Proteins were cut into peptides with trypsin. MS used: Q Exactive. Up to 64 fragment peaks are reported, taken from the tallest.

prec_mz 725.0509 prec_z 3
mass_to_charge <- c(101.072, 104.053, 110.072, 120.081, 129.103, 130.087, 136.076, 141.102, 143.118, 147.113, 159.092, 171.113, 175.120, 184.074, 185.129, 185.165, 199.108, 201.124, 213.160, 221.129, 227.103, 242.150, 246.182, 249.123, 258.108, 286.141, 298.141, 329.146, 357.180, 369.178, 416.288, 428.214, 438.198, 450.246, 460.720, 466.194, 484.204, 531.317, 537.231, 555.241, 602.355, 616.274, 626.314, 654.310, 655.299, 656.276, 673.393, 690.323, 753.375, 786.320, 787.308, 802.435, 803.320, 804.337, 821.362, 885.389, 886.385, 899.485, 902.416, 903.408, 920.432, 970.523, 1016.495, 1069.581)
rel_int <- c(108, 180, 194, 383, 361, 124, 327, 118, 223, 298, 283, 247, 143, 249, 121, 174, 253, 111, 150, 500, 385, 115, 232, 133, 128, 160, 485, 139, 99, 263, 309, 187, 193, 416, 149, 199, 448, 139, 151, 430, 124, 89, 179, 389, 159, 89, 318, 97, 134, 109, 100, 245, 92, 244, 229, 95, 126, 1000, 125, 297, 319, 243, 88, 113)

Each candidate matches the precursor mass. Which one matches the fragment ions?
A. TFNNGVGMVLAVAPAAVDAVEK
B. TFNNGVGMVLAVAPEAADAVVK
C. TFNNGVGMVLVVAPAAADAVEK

Option B.

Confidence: very high
Interpreted peaks: [(104.053, "imm. M"), (120.081, "imm. F"), (129.103, "y1-H2O"), (130.087, "y1-NH3"), (143.118, "internal AV-CO"), (147.113, "y1"), (171.113, "internal AV"), (185.129, "internal LA"), (185.165, "internal VL-CO"), (199.108, "internal PE-CO"), (213.160, "internal VL"), (221.129, "a2"), (227.103, "internal PE"), (242.150, "internal AVA"), (246.182, "y2"), (249.123, "b2"), (258.108, "internal AAD"), (286.141, "internal DAV"), (298.141, "internal APE"), (329.146, "internal AADA"), (357.180, "internal ADAV"), (369.178, "internal APEA"), (416.288, "y4"), (450.246, "y9++"), (484.204, "internal PEAAD"), (531.317, "y5"), (555.241, "internal PEAADA"), (602.355, "y6"), (616.274, "b6-NH3"), (673.393, "y7"), (690.323, "b7"), (802.435, "y8"), (804.337, "b8-NH3"), (821.362, "b8"), (899.485, "y9"), (902.416, "b9-H2O"), (903.408, "b9-NH3"), (920.432, "b9"), (970.523, "y10"), (1016.495, "b10-NH3")]